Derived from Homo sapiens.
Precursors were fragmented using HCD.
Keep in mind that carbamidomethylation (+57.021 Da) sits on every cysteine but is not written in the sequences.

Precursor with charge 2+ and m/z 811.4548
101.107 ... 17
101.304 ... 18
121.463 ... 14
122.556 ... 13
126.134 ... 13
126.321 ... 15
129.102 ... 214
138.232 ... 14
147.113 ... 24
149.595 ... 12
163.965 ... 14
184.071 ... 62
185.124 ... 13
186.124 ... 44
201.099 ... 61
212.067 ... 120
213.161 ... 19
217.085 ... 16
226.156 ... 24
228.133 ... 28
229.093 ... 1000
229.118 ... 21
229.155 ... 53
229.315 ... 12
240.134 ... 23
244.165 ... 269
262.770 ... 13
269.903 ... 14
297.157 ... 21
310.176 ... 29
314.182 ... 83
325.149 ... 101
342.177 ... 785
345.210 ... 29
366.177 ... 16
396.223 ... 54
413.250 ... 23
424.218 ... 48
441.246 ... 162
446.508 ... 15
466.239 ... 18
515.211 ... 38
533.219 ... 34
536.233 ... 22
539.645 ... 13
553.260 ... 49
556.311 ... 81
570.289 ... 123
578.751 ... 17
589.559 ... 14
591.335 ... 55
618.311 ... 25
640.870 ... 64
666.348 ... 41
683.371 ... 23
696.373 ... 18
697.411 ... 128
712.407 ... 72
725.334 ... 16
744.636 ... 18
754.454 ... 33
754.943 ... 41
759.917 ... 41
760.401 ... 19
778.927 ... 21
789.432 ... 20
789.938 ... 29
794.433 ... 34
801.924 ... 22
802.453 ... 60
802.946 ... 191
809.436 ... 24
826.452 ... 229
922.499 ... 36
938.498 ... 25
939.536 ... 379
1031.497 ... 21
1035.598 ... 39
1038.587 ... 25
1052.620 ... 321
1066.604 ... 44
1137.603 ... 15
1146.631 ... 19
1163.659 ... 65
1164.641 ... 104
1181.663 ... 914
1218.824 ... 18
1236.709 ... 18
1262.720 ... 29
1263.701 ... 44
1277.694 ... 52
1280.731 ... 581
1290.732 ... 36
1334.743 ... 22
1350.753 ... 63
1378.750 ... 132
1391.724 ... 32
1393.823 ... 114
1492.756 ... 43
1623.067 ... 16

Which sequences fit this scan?
NNLVEIINRPNTPK, 99%

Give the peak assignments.
147.113 [y1]; 244.165 [y2]; 345.210 [y3]; 556.311 [y5]; 712.407 [y6]; 826.452 [y7]; 939.536 [y8]; 1052.620 [y9]; 1181.663 [y10]; 591.335 [y10 2+]; 1280.731 [y11]; 640.870 [y11 2+]; 1393.823 [y12]; 697.411 [y12 2+]; 229.093 [b2]; 342.177 [b3]; 441.246 [b4]; 570.289 [b5]; 683.371 [b6]; 1066.604 [b9]; 1163.659 [b10]; 1277.694 [b11]; 1378.750 [b12]; 129.102 [y1-H2O]; 226.156 [y2-H2O]; 1035.598 [y9-NH3]; 1164.641 [y10-NH3]; 1262.720 [y11-H2O]; 1263.701 [y11-NH3]; 212.067 [b2-NH3]; 325.149 [b3-NH3]; 424.218 [b4-NH3]; 553.260 [b5-NH3]; 666.348 [b6-NH3]; 1146.631 [b10-NH3]; 201.099 [a2]; 314.182 [a3]; 413.250 [a4]; 1350.753 [a12]; 802.453 [parent-H2O 2+]; 802.946 [parent-NH3 2+]; 213.161 [int LV]; 228.133 [int NL]; 229.118 [int VE]; 101.107 [K immonium]

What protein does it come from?
Transportin-2 (TNPO2, O14787), residues 749 to 762.

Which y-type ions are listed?
y1, y2, y3, y5, y6, y7, y8, y9, y10, y11 and y12.

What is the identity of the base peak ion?
m/z 229.093, ion b2, the first 2 residues (NN), charge 1+.

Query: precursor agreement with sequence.
Error in ppm: +0.2 (calculated m/z 811.4547).